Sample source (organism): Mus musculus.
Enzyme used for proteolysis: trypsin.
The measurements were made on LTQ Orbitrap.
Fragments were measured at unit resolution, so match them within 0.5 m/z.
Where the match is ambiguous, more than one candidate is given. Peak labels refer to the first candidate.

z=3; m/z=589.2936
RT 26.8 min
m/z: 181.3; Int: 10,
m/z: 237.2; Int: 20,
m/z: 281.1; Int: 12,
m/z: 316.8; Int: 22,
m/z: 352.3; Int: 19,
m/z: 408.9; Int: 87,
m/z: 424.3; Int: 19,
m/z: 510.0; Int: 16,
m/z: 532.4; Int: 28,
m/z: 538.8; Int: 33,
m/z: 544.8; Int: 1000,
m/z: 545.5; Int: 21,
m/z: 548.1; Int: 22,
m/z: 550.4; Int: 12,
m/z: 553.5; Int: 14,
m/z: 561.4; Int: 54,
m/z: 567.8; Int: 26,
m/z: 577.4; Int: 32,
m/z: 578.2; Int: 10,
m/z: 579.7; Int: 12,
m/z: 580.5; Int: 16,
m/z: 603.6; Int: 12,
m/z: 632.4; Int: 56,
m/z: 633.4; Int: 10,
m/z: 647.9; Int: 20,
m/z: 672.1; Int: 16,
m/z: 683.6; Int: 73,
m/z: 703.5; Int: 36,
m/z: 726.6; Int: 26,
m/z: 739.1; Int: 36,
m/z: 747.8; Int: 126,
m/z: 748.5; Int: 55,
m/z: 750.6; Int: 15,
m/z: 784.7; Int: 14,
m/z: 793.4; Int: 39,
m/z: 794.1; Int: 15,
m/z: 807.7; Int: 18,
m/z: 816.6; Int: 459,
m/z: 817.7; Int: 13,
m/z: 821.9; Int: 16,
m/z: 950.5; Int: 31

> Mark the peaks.
316.8 (y5 2+) | 408.9 (y7 2+) | 532.4 (b9 2+) | 544.8 (y14 3+) | 561.4 (y4) | 567.8 (b10 2+) | 632.4 (y5) | 633.4 (y5 iso1) | 683.6 (y12 2+) | 703.5 (y6) | 739.1 (y13-H2O 2+) | 747.8 (y13 2+) | 748.5 (b6) | 793.4 (b14 2+) | 816.6 (y14 2+) | 950.5 (b8)

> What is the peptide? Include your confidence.
K(+6.02)HEAFESDLAAHQDR(+6.02)
ID confidence: 99%
Could also be: none found

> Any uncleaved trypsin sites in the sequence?
None present.

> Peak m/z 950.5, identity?
m/z 950.5 is assigned as b8, that is, the first 8 residues (KHEAFESD), charge 1+.